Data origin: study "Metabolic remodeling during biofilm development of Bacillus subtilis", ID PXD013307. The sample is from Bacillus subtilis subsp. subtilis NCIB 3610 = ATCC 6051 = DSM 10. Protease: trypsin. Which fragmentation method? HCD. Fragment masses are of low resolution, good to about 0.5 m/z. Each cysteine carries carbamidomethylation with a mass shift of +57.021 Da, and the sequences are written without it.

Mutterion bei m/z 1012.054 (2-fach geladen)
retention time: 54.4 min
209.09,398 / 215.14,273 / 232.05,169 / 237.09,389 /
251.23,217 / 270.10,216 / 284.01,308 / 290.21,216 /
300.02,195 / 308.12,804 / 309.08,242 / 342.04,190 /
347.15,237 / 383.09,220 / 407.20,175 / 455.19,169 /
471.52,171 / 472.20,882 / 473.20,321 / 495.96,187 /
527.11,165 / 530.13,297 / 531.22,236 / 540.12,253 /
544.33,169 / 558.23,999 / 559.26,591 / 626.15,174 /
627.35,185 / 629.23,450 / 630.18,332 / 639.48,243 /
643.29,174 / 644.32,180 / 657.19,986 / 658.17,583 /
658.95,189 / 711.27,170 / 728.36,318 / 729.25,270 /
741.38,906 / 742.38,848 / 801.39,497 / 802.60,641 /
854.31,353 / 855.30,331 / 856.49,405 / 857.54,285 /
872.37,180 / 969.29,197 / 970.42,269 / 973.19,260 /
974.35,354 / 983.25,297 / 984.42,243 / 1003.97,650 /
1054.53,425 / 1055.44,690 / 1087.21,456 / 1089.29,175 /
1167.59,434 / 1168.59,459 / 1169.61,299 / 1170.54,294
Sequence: SYGIHVAQLAELPGDLIAR
Certainty: 99%
Modifications: none
Formula: C91H147N25O27
Monoisotopic mass: 2022.0898 Da
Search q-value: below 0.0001
Protein's organism: Bacillus subtilis
Annotation:
209.09,398 "unassigned" / 215.14,273 "unassigned" / 232.05,169 "unassigned" / 237.09,389 "unassigned" /
251.23,217 "unassigned" / 270.10,216 "unassigned" / 284.01,308 "unassigned" / 290.21,216 "unassigned" /
300.02,195 "unassigned" / 308.12,804 "b_3" / 309.08,242 "unassigned" / 342.04,190 "unassigned" /
347.15,237 "unassigned" / 383.09,220 "unassigned" / 407.20,175 "unassigned" / 455.19,169 "y_4-17" /
471.52,171 "unassigned" / 472.20,882 "y_4" / 473.20,321 "y_4 13C" / 495.96,187 "unassigned" /
527.11,165 "unassigned" / 530.13,297 "a_5" / 531.22,236 "unassigned" / 540.12,253 "b_5-18" /
544.33,169 "unassigned" / 558.23,999 "b_5" / 559.26,591 "unassigned" / 626.15,174 "unassigned" /
627.35,185 "y_6-17" / 629.23,450 "a_6" / 630.18,332 "unassigned" / 639.48,243 "unassigned" /
643.29,174 "unassigned" / 644.32,180 "y_6" / 657.19,986 "b_6" / 658.17,583 "unassigned" /
658.95,189 "unassigned" / 711.27,170 "unassigned" / 728.36,318 "b_7" / 729.25,270 "unassigned" /
741.38,906 "y_7" / 742.38,848 "unassigned" / 801.39,497 "unassigned" / 802.60,641 "unassigned" /
854.31,353 "y_8" / 855.30,331 "unassigned" / 856.49,405 "b_8" / 857.54,285 "b_8 13C" /
872.37,180 "unassigned" / 969.29,197 "unassigned" / 970.42,269 "unassigned" / 973.19,260 "unassigned" /
974.35,354 "unassigned" / 983.25,297 "unassigned" / 984.42,243 "unassigned" / 1003.97,650 "unassigned" /
1054.53,425 "y_10" / 1055.44,690 "unassigned" / 1087.21,456 "unassigned" / 1089.29,175 "unassigned" /
1167.59,434 "y_11" / 1168.59,459 "unassigned" / 1169.61,299 "unassigned" / 1170.54,294 "unassigned"